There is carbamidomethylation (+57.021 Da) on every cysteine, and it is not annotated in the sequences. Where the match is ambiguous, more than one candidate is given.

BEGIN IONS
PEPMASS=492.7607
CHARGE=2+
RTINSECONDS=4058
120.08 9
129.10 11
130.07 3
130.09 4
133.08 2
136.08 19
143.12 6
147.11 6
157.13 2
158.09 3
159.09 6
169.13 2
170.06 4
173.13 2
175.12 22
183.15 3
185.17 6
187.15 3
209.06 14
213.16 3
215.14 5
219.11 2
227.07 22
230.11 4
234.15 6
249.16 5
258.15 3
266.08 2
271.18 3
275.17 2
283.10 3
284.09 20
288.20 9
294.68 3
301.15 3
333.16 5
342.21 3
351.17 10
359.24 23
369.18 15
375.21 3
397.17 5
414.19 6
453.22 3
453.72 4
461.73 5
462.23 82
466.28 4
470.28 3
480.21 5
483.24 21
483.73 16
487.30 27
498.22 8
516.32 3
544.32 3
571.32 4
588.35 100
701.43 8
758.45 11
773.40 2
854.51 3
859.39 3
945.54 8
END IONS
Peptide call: EN[Ammonia-loss]GITQALR - moderate
Interpreted peaks:
158.09	y1-NH3
175.12	y1
187.15	int. IT-CO
209.06	b2-H2O
215.14	int. IT
227.07	b2
230.11	int. TQ
266.08	b3-H2O
271.18	y2-NH3
284.09	b3
288.20	y2
294.68	y5^2
301.15	int. TQA
342.21	y3-NH3
359.24	y3
369.18	a4
397.17	b4
470.28	y4-NH3
480.21	b5-H2O
487.30	y4
498.22	b5
571.32	y5-NH3
588.35	y5
701.43	y6
758.45	y7

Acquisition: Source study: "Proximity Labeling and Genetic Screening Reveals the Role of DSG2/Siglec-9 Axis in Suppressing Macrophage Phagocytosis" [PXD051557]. Sample: Homo sapiens. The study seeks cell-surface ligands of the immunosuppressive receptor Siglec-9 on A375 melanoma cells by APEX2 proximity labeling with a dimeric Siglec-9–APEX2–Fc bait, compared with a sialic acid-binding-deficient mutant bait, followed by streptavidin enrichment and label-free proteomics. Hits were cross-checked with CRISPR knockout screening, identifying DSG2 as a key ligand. Experimental condition: strain: A375 melanoma cell line; material: cells; extract: streptavidin enrichment of biotinylated proteins. The digestion used trypsin. Acquired on Q Exactive with HCD.